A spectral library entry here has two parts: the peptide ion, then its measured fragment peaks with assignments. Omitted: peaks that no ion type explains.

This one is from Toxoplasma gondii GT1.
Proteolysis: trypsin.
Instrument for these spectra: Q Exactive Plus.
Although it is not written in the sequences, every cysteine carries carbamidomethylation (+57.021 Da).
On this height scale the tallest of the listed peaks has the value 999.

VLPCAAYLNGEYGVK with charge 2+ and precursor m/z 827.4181
129.101 124 y1-H2O
130.085 58 y1-NH3
133.042 30 immonium C(cam)
136.075 230 immonium Y
147.112 236 y1
185.164 444 a2
204.080 28 int CA-CO
213.159 102 b2
230.095 507 int PC-CO
232.073 22 int CA
246.181 27 y2
258.090 999 int PC
303.111 197 int CAA
303.203 107 y3
329.127 682 int PCA
400.163 458 int PCAA
466.266 256 y4
563.225 204 int PCAAY
595.308 51 y5
652.326 224 y6
721.341 782 y13++
721.841 895 y13++ iso1
766.370 412 y7
879.457 572 y8
1025.499 39 y9-NH3
1042.516 599 y9
1113.556 564 y10
1184.594 655 y11
1344.620 230 y12
1441.682 267 y13
Confidence: 99%